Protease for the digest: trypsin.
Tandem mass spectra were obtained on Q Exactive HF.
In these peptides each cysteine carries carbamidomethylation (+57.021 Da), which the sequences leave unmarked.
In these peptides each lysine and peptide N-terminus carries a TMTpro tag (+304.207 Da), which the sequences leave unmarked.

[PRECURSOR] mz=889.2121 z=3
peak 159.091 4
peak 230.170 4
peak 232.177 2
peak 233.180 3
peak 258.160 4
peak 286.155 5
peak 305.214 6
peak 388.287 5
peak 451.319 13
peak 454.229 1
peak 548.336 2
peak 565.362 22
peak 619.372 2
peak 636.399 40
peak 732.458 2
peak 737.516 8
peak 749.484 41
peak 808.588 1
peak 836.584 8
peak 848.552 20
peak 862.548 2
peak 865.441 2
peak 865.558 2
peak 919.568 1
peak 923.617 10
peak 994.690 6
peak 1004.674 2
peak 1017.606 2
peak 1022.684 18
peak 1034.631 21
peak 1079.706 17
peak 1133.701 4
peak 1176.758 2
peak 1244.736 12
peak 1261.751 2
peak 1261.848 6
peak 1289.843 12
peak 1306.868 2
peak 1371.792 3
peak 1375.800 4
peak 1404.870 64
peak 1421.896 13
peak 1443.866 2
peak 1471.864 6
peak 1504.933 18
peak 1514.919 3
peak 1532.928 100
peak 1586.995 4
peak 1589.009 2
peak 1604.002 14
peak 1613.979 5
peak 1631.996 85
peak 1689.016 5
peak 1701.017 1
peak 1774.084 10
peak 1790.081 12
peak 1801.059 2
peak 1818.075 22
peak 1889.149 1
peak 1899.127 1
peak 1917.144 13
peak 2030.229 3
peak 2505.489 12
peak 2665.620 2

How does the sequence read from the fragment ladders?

Precursor at m/z 889.2121 and 3+, hence neutral mass 2664.614 Da.

y series | from C-terminus | start H2O + H+ (19.018):
y1 451.319: +432.301 = K(+304.21)
y2 565.362: +114.043 = N
y3 636.399: +71.037 = A
y4 749.484: +113.085 = L/I
y5 848.552: +99.068 = V
y6 1034.631: +186.079 = W
y7 1133.701: +99.070 = V
y8 1261.751: +128.050 = Q
Delta mass, final y ion to intact peptide (MH+): 1403.87 = a stretch of undetermined residues

b series, reading in from the N-terminus, initial value a proton (1.007):
b1 737.516: +736.509 = K(+304.21) with the terminal +304.21
b2 836.584: +99.068 = V
b3 923.617: +87.033 = S
b4 1022.684: +99.067 = V
b5 1079.706: +57.022 = G
b6 1176.758: +97.052 = P
b7 1289.843: +113.085 = L/I
b8 1404.870: +115.027 = D
b9 1532.928: +128.058 = Q
b10 1631.996: +99.068 = V
b11 1818.075: +186.079 = W
b12 1917.144: +99.069 = V
b13 2030.229: +113.085 = L/I
Gap from the last b ion to MH+ - H2O: 617.38 = a stretch of undetermined residues

Peptide match KVSVGPLDQVWVIANK; calc. mass 2664.615 Da. The steps do not tell L from I, so the letters chosen there are not shown by the ladders.

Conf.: firm, 99%
Explained peaks: 159.091 [imm(W)], 258.160 [internal VW-CO], 286.155 [internal VW], 305.214 [tag ion], 451.319 [y1], 454.229 [internal PLDQ], 548.336 [y2-NH3], 565.362 [y2], 619.372 [y3-NH3], 636.399 [y3], 732.458 [y4-NH3], 737.516 [b1], 749.484 [y4], 808.588 [a2], 836.584 [b2], 848.552 [y5], 923.617 [b3], 994.690 [a4], 1004.674 [b4-H2O], 1017.606 [y6-NH3], 1022.684 [b4], 1034.631 [y6], 1079.706 [b5], 1133.701 [y7], 1176.758 [b6], 1244.736 [y8-NH3], 1261.751 [y8], 1261.848 [a7], 1289.843 [b7], 1404.870 [b8], 1471.864 [y10-H2O], 1504.933 [a9], 1514.919 [b9-H2O], 1532.928 [b9], 1604.002 [a10], 1613.979 [b10-H2O], 1631.996 [b10], 1790.081 [a11], 1801.059 [b11-NH3], 1818.075 [b11], 1889.149 [a12], 1899.127 [b12-H2O], 1917.144 [b12], 2030.229 [b13], 2665.620 [prec]